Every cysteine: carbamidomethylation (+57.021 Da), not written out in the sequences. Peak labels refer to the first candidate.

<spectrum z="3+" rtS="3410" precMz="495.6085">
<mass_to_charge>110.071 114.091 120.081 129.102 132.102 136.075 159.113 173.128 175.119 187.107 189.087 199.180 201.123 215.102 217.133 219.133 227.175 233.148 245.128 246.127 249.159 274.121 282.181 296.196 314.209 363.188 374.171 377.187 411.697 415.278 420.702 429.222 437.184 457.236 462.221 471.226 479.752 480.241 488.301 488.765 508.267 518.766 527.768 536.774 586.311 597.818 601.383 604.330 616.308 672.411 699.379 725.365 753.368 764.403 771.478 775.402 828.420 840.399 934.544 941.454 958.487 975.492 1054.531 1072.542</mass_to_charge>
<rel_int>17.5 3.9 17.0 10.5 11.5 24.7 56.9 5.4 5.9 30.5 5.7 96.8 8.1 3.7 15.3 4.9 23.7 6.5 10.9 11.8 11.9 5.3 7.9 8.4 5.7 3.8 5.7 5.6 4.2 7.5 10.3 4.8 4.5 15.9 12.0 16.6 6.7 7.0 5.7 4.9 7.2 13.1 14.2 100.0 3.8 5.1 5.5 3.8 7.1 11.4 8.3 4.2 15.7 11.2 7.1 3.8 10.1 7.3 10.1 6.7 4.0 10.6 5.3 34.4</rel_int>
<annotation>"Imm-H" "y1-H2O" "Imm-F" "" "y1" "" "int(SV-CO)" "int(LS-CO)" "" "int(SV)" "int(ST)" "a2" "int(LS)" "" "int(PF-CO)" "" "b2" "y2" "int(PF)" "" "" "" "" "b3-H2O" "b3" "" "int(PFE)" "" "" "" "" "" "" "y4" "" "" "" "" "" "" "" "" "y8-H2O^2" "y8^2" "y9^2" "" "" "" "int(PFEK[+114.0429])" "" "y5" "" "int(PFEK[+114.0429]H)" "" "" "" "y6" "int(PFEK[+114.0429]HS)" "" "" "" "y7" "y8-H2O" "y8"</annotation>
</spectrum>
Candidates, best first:
1. LLSVPFEK[+114.0429]HSTL (very high, 99%)
PTMs: a diglycine remnant of ubiquitin on K8 | Molecular formula: C68H109N17O20 | Calculated mass: 1483.8035 Da | Precursor mass error: +0.1 ppm | Explained intensity: 67% | Cleavages seen: 9 of 11 | From protein: 6-phosphogluconolactonase (Pgls, Q9CQ60) | Protein positions: 246-257 | Stretches of unproven order: H9-S10

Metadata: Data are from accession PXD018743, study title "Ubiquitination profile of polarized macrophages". Origin (species): Mus musculus. Sample details: material: macrophages; treatment: vehicle (PBS); extract: K-ε-GG ubiquitin remnant peptide enrichment. The peptides result from digestion with trypsin. The instrument was Q Exactive, and the fragmentation method was HCD.